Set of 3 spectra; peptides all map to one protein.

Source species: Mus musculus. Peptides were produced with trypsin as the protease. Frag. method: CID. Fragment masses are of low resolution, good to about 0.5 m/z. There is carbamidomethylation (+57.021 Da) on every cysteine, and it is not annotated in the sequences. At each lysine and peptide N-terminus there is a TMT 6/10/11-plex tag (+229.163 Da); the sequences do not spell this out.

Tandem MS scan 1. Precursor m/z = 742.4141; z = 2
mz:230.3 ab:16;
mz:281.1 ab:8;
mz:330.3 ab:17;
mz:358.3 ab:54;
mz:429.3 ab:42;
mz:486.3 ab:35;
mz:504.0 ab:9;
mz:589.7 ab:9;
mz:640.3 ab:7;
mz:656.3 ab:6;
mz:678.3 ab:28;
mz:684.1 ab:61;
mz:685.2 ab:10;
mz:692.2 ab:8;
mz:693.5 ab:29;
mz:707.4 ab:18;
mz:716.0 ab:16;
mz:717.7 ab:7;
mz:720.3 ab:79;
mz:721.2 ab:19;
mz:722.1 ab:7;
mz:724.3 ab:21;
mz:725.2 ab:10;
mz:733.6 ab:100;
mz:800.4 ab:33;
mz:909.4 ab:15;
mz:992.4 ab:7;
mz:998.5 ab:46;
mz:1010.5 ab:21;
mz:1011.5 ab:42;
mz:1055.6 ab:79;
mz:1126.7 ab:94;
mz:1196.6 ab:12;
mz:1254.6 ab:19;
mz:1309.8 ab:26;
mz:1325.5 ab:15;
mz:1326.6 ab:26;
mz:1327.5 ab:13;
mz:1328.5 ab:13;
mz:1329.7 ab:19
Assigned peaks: {"y6": 800.4, "y8": 998.5, "y9": 1055.6, "y10": 1126.7, "b1": 358.3, "b2": 429.3, "b3": 486.3, "b7": 909.4, "b8": 1010.5, "b9": 1196.6, "b10": 1309.8, "b8-H2O": 992.4, "a1": 330.3, "a5": 656.3, "prec-H2O++": 733.6}
Hits:
1. QAGPTPQTWIR	99%

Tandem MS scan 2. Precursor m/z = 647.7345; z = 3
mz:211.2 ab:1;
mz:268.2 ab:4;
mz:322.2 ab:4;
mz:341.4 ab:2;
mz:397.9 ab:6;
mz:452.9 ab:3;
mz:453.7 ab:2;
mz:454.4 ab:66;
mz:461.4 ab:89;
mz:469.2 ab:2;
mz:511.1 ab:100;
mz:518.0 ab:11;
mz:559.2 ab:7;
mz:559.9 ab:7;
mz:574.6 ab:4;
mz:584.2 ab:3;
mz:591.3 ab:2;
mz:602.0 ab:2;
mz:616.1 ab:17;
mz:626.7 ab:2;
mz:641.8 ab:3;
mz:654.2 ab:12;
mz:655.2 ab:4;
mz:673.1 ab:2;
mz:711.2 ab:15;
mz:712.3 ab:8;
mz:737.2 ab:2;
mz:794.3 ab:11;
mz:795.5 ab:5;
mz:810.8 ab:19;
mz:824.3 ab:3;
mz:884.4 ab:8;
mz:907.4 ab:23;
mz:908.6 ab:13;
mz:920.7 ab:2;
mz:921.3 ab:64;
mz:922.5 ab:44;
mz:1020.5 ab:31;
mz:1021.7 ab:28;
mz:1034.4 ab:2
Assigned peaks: {"y2": 322.2, "y3": 469.2, "y5": 654.2, "y6": 711.2, "y7": 824.3, "y8": 921.3, "y8++": 461.4, "y9": 1034.4, "y9++": 518.0, "b3": 584.2, "b5": 794.3, "b6": 907.4, "b6++": 454.4, "b7": 1020.5, "b7++": 511.1, "b8++": 559.2, "b9++": 616.1, "b11++": 673.1, "b13++": 810.8, "b14++": 884.4, "prec-H2O+++": 641.8, "y5 iso1": 655.2, "y6 iso1": 712.3, "b5 iso1": 795.5, "b6 iso1": 908.6, "y8 iso1": 922.5}
Hits:
1. LQLPILLPLGGQFFR	99%

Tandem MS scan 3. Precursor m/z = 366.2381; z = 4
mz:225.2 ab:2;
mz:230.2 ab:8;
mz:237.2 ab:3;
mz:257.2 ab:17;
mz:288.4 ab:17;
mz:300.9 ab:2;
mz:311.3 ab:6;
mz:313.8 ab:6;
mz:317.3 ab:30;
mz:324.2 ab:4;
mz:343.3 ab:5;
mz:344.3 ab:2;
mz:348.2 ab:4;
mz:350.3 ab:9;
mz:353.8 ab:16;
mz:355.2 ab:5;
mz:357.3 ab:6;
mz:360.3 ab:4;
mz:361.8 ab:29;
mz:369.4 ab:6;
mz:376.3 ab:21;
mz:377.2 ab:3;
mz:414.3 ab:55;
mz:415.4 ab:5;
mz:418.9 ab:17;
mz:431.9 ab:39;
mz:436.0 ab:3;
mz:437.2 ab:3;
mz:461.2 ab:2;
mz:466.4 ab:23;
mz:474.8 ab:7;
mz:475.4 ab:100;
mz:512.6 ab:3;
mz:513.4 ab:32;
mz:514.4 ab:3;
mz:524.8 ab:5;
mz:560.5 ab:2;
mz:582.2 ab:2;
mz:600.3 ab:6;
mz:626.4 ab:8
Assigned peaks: {"y1": 376.3, "y4++": 369.4, "y5++": 418.9, "b1": 343.3, "b3": 513.4, "b3++": 257.2, "b4++": 313.8, "y2 or y6++": 475.4, "prec-H2O++++": 361.8, "y1 iso1": 377.2, "b3 iso1": 514.4}
Hits:
1. LGIIVMMVK	99%

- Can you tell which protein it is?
  Protein dispatched homolog 2 (Disp2, Q8CIP5).

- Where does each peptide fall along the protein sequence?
  LQLPILLPLGGQFFR (682-696), LGIIVMMVK (1043-1051), QAGPTPQTWIR (1185-1195).

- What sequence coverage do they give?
  In residues: 35 of 1345, or 3%.